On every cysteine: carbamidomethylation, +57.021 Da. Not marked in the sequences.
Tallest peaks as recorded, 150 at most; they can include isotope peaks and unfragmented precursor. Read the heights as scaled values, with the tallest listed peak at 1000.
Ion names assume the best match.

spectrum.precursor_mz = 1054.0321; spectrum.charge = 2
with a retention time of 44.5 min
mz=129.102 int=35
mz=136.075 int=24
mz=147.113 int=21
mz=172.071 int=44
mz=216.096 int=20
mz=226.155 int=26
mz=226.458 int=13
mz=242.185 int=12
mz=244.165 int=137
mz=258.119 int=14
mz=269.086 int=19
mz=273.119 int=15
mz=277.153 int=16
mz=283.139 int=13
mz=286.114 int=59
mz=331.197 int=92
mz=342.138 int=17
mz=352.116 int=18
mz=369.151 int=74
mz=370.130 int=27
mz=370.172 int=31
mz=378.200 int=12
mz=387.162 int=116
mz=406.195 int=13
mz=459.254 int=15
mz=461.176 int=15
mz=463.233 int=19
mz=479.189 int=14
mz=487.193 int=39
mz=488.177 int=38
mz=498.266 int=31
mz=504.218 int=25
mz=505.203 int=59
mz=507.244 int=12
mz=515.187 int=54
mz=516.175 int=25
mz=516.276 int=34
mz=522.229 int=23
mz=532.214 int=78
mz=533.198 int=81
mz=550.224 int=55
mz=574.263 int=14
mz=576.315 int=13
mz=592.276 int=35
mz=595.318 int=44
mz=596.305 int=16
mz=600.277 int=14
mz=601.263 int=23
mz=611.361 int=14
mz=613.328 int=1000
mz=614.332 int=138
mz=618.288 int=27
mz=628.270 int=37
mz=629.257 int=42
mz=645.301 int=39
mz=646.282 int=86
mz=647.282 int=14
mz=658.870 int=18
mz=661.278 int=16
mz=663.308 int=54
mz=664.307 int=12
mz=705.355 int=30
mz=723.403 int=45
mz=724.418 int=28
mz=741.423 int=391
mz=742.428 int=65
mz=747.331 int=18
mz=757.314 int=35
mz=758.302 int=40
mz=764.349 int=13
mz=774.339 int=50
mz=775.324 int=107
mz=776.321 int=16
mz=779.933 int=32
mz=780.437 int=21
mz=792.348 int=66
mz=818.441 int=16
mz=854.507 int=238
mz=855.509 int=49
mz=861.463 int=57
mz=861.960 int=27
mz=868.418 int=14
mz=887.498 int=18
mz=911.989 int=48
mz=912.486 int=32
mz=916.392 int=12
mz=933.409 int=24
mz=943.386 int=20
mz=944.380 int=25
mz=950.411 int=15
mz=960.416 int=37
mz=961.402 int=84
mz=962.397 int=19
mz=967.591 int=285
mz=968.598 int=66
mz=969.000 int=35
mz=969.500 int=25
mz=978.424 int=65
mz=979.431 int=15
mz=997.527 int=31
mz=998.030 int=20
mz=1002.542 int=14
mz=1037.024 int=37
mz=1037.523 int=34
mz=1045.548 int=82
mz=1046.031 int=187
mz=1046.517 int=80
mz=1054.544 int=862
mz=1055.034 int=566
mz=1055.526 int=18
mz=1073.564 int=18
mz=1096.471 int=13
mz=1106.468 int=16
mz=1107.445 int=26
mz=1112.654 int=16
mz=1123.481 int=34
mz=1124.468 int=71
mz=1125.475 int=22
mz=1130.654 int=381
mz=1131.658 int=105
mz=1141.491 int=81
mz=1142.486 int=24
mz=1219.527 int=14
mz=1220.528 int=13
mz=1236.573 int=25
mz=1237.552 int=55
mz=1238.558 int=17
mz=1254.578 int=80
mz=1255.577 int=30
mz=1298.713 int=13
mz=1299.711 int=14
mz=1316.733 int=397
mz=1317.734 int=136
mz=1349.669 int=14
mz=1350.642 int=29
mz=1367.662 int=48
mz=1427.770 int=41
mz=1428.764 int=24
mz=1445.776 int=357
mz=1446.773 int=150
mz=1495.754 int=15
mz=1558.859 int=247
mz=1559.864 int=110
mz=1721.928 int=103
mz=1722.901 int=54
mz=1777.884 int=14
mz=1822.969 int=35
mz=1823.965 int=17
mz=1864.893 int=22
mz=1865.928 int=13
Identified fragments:
y(1): 147.113
y(2): 244.165
y(3): 331.197
y(4): 459.254
y(5): 516.276
y(6): 613.328
y(7): 741.423
b(2): 172.071
b(3): 286.114
b(4): 387.162
b(5): 550.224
b(6): 663.308
b(7): 792.348
b(8): 978.424
y(1)-H2O: 129.102
y(2)-H2O: 226.155
y(5)-H2O: 498.266
y(6)-H2O: 595.318
y(6)-NH3: 596.305
b(3)-NH3: 269.086
b(4)-H2O: 369.151
b(4)-NH3: 370.130
b(5)-H2O: 532.214
b(5)-NH3: 533.198
b(6)-H2O: 645.301
b(6)-NH3: 646.282
b(7)-H2O: 774.339
b(7)-NH3: 775.324
b(8)-H2O: 960.416
b(8)-NH3: 961.402
a(3): 258.119
a(5): 522.229
int. NT: 216.096
int. GNT: 273.119
int. YL: 277.153
int. PGQ: 283.139
int. PGQS: 370.172
int. TYL: 378.200
int. YLE: 406.195
int. TYLE: 507.244
int. YLEW: 592.276
Y immonium: 136.075
y(6) isotope: 614.332
b(6)-NH3 isotope: 647.282
b(6) isotope: 664.307
y(7) isotope: 742.428
b(7)-NH3 isotope: 776.321
b(8) isotope: 979.431
Call: NGNTYLEWFLQKPGQSPK, probability 0.95 or NGNTYLEWFQLKPGQSPK, probability 0.05
The order of two neighbouring residues is in doubt.
Mods: none | Chemical formula: C97H143N25O28 | Error: -1.8 ppm | Bonds covered: 14 of 17 | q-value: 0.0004 | Observed mass: 2106.050 Da | Order taken from the database: N1-G2, F9-Q11

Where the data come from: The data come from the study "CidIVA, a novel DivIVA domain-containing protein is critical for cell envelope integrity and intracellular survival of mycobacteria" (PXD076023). Sample details: organism: Mycobacterium smegmatis; material: cell lysate immunoprecipitate; treatment: anti-FLAG pull-down; time: 12 h growth. Digestion was done with trypsin. How were the spectra acquired? On orbitrap, using HCD.